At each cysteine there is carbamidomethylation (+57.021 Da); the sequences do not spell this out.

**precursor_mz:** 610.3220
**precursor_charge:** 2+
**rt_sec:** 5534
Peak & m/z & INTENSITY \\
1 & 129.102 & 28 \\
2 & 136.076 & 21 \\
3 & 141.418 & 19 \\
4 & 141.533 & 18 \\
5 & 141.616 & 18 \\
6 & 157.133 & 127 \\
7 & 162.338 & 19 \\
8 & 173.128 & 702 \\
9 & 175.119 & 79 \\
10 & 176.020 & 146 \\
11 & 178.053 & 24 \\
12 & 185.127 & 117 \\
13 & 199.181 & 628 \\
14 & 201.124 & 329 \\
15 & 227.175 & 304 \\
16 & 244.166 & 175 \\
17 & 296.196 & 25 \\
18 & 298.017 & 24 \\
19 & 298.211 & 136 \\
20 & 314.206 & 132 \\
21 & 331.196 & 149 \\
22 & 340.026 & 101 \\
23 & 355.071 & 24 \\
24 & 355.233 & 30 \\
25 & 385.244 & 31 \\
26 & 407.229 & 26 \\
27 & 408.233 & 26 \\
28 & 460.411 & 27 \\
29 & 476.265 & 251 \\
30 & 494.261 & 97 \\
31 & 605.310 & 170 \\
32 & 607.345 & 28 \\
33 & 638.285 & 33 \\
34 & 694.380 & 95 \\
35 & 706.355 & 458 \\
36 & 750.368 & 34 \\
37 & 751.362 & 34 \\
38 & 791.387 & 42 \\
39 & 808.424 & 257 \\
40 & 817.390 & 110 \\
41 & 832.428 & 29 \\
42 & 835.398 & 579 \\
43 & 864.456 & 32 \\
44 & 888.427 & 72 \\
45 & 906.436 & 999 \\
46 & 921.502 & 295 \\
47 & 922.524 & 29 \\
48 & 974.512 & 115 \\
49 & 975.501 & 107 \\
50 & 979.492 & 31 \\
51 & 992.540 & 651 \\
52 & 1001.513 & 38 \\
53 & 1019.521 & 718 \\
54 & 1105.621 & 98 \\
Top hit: SILAETEGMLR
How sure: 0.99
Elemental formula: C51H90N14O18S
Calculated mass: 1218.6278 Da
Intensity explained: 68%
Bond coverage: 7 of 10
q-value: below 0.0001
Explained peaks: [(175.119, "y1"), (476.265, "y4"), (605.310, "y5"), (706.355, "y6"), (835.398, "y7"), (906.436, "y8"), (1019.521, "y9"), (201.124, "b2"), (314.206, "b3"), (385.244, "b4"), (817.390, "y7-H2O"), (888.427, "y8-H2O"), (1001.513, "y9-H2O"), (296.196, "b3-H2O"), (173.128, "a2"), (157.133, "internal LA-CO"), (185.127, "internal LA"), (199.181, "internal IL-CO"), (227.175, "internal IL"), (298.211, "internal ILA")]

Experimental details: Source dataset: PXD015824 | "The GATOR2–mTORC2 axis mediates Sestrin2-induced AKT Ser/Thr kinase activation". Species sampled: Homo sapiens. Experimental condition: strain: HepG2; material: cell lysate; extract: anti-Flag pull-down; time: 24 h after adenovirus. Proteolysis: trypsin. Which instrument and fragmentation? Orbitrap Fusion and HCD.